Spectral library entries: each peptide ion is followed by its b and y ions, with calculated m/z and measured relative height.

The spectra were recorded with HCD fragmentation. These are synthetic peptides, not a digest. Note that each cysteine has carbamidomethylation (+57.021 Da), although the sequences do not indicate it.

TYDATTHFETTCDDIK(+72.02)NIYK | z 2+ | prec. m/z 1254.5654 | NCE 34
147.1128   34 = y1;
265.1183   17 = b2;
310.1761   100 = y2;
380.1452   44 = b3;
423.2602   30 = y3;
451.1823   11 = b4;
537.3031   54 = y4;
552.2300   6 = b5;
737.4192   45 = y5;
790.3366   31 = b7;
850.5033   21 = y6;
937.4050   35 = b8;
965.5302   17 = y7;
1066.4476   45 = b9;
1080.5571   7 = y8;
1167.4952   13 = b10;
1268.5430   6 = b11

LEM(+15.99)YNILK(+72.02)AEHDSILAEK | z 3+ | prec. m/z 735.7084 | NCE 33
147.1128   100 = y1;
243.1339   64 = b2;
276.1554   19 = y2;
347.1925   23 = y3;
390.1693   14 = b3;
456.7429   11 = y8++;
656.8408   25 = y11++;
660.3926   16 = y6;
713.3828   31 = y12++;
908.4780   18 = y15++;
965.4850   37 = b16++;
981.9957   15 = y16++;
1041.5211   12 = y9;
1112.5582   70 = y10;
1312.6743   25 = y11;
1425.7584   12 = y12

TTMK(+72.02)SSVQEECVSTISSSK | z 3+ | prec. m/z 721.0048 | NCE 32
147.1128   27 = y1;
203.1026   13 = b2;
234.1448   13 = y2;
311.1493   1 = b5++;
321.1768   12 = y3;
334.1431   4 = b3;
408.2089   44 = y4;
468.2288   10 = b8++;
521.2930   15 = y5;
532.7501   2 = b9++;
534.2592   16 = b4;
597.2714   7 = b10++;
613.7821   3 = y11++;
621.2913   11 = b5;
622.3406   12 = y6;
708.3232   6 = b6;
709.3727   100 = y7;
726.8209   9 = b12++;
808.4411   30 = y8;
935.4503   4 = b8;
979.9559   4 = y17++;
1007.9508   1 = b18++;
1064.4928   1 = b9;
1097.5143   1 = y10;
1193.5354   5 = b10

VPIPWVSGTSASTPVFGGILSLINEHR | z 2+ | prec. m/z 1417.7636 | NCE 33
175.1190   37 = y1;
197.1284   48 = b2;
312.1779   35 = y2;
407.2653   10 = b4;
555.2634   21 = y4;
593.3446   20 = b5;
668.3475   16 = y5;
781.4315   11 = y6;
868.4636   21 = y7;
981.5476   20 = y8;
1208.6746   37 = y11;
1355.7430   26 = y12;
1454.8114   11 = y13;
1551.8641   100 = y14;
1739.9438   15 = y16;
1898.0131   17 = y18